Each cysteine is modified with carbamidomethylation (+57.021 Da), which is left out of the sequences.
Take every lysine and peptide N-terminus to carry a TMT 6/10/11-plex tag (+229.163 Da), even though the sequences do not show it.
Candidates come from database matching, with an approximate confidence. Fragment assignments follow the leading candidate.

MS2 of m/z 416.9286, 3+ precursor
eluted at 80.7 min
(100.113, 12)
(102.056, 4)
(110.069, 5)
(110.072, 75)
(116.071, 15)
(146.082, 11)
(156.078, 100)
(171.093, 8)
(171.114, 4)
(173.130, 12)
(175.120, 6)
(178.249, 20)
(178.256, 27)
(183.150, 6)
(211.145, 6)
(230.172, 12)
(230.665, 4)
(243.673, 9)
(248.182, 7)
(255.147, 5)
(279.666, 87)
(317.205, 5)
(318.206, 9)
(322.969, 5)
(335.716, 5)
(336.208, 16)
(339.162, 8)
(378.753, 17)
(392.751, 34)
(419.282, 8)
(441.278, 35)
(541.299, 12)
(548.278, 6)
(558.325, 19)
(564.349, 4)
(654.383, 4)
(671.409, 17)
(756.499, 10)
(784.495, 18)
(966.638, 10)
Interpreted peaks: imm(H) at 110.072 | y1 at 156.078 | int LP-CO at 183.150 | int LP at 211.145 | cleaved tag at 230.172 | y2 at 255.147 | b3++ at 279.666 | b4++ at 336.208 | b5++ at 392.751 | b6++ at 441.278 | b3-NH3 at 541.299 | b3 at 558.325 | b4-NH3 at 654.383 | b4 at 671.409 | a5 at 756.499 | b5 at 784.495
Proposed peptide: RGDILPLVH 99%
Explained intensity: 67%
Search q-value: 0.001
Neutral mass: 1247.764 Da
Order not fixed by the main ion series: R1-D3

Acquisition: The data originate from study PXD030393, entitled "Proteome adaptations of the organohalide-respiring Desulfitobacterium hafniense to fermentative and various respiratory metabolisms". The sample was obtained from Desulfitobacterium hafniense DCB-2. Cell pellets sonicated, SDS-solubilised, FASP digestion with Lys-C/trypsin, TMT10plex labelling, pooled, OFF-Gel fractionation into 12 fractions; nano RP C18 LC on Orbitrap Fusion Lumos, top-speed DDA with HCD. Sample details: strain: DCB-2; material: cells; extract: OFF-Gel peptide fraction; fraction: 10. Digestion was done with trypsin. Measured on Orbitrap Fusion Lumos (HCD).